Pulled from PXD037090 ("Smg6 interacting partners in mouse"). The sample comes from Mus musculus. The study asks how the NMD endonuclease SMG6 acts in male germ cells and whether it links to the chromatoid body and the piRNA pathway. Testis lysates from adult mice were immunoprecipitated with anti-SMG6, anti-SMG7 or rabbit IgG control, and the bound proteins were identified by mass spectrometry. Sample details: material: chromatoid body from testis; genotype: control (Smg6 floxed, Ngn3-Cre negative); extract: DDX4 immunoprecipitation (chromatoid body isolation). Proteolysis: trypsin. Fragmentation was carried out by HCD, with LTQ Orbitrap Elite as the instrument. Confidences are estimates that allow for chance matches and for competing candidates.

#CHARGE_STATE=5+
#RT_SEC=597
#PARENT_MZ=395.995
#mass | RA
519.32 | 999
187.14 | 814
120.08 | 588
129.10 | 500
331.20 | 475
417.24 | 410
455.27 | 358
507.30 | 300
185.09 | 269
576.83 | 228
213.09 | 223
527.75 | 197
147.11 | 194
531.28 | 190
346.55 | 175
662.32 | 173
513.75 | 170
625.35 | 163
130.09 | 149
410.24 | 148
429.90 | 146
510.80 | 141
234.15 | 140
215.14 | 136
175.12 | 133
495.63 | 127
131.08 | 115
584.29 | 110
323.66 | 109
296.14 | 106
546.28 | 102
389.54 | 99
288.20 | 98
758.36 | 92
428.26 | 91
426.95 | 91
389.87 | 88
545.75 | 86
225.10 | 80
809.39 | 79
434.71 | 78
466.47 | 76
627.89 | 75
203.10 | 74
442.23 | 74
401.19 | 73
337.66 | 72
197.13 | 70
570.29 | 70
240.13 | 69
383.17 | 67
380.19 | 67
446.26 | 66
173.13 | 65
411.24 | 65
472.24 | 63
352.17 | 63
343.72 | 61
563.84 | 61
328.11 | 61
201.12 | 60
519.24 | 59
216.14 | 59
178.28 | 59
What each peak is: [(120.08, "imm F"), (129.10, "y1-H2O"), (331.20, "y3"), (147.11, "y1"), (531.28, "y5"), (662.32, "y6"), (130.09, "y1-NH3"), (234.15, "y2"), (584.29, "b12++"), (296.14, "internal SAH"), (545.75, "y10++"), (809.39, "y7"), (442.23, "y4-H2O"), (383.17, "internal SAHS"), (173.13, "a2"), (201.12, "b2"), (216.14, "y2-H2O")]
Best candidate: LSAHSPGHVSGHFMAEPSK
Confidence: very likely, 90%
Mods: none; Theoretical neutral mass: 1974.9370 Da; Matched intensity: 30%; Cleavages seen: 8 of 18; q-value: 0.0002; Protein's organism: Mus musculus; Stretches of unproven order: L1-S2, A3-V9, S10-H12, A15-E16